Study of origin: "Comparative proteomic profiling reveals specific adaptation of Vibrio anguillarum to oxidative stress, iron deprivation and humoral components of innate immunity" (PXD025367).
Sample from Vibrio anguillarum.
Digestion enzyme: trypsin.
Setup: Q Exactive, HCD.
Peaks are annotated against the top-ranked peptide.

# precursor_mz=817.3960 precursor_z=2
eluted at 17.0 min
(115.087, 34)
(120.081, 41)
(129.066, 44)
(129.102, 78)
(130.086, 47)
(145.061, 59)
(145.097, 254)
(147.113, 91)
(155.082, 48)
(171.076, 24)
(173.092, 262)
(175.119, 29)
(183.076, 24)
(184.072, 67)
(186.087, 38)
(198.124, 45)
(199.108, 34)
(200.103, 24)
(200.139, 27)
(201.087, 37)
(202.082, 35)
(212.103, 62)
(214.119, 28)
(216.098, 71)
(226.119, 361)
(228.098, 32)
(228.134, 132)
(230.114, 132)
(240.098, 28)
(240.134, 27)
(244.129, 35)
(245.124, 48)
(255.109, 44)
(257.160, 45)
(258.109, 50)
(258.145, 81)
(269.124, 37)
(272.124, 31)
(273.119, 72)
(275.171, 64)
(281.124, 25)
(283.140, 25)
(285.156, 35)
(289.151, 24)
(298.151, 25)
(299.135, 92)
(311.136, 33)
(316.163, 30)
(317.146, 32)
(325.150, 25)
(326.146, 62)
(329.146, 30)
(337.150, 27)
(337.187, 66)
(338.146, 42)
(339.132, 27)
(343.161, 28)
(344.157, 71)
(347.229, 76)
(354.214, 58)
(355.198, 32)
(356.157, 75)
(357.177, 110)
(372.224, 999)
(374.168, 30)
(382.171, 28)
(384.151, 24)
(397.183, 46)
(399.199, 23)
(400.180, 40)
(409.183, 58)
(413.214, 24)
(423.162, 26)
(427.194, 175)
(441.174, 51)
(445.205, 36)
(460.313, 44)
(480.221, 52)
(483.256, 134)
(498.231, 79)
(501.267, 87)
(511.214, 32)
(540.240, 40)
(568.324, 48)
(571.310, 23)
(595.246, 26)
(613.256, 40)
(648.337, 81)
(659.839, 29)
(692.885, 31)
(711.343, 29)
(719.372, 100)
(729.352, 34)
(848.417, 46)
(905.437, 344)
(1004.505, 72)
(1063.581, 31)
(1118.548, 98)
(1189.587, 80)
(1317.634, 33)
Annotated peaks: 147.113: y1 +K, 275.171: y2 +Q, 372.224: y3 +P, 501.267: y4 +E, 648.337: y5 +F, 719.372: y6 +A, 848.417: y7 +E, 905.437: y8 +G, 1004.505: y9 +V, 1118.548: y10 +N, 1189.587: y11 +A, 1317.634: y13 +GA, 173.092: b2 +TA, 230.114: b3 +G, 317.146: b4 +S, 374.168: b5 +G, 445.205: b6 +A, 729.352: b9 +ANV, 129.102: y1-H2O, 130.086: y1-NH3, 257.160: y2-H2O, 258.145: y2-NH3, 354.214: y3-H2O, 355.198: y3-NH3, 483.256: y4-H2O, 155.082: b2-H2O, 212.103: b3-H2O, 299.135: b4-H2O, 356.157: b5-H2O, 427.194: b6-H2O, 498.231: b7-H2O, 613.256: b8-NH3, 711.343: b9-H2O, 145.097: a2, 289.151: a4, 129.066: AG internal, 145.061: GS internal, 183.076: EA-H2O internal, 184.072: GSG-H2O internal, 186.087: AN internal, 198.124: PQ-CO internal, 200.103: GAA internal, 201.087: EA internal, 202.082: GSG internal, 214.119: NV internal, 216.098: AGS internal, 226.119: PQ internal, 240.098: GEA-H2O internal, 258.109: GEA internal, 273.119: AGSG internal, 285.156: ANV internal, 357.177: VGEA internal, 400.180: NVGE internal, 120.081: Imm-F
Candidate sequences:
* TAGSGAANVGEAFEPQK - high
Precursor error: +1.9 ppm
Explained intensity: 75%
Backbone bonds with an ion: 15 of 16
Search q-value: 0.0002
Precursor neutral mass: 1632.777 Da
Stretches of unproven order: T1-A2